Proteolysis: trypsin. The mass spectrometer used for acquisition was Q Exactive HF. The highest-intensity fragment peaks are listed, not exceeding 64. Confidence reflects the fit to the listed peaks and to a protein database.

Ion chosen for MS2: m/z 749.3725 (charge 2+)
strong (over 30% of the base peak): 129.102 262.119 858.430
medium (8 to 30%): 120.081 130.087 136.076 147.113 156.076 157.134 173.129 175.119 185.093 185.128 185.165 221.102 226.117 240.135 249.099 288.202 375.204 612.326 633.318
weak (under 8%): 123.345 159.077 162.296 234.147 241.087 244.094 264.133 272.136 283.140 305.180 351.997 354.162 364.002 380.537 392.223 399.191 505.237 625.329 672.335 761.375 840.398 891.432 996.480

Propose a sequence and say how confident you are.
FNLQHPGAPSGSSAK
Confidence: 99%
Runners-up: none found

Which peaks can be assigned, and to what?
120.081 = imm(F) | 129.102 = y1-H2O | 130.087 = y1-NH3 | 147.113 = y1 | 226.117 = int. PGA | 262.119 = b2 | 305.180 = y3 | 375.204 = b3 | 633.318 = y7 | 761.375 = y9 | 858.430 = y10

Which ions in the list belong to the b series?
b2 and b3.

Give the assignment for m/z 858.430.
It is y10 at m/z 858.430: the last 10 residues (PGAPSGSSAK), charge 1+.

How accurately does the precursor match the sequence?
Theoretical m/z 749.3759; mass error -4.5 ppm.

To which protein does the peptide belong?
DNA topoisomerase 2-associated protein pat1 (ALT_6893, A0AAN4PNE2, Aspergillus lentulus), residues 105 to 119; the same sequence is also encoded elsewhere (other genes: 2).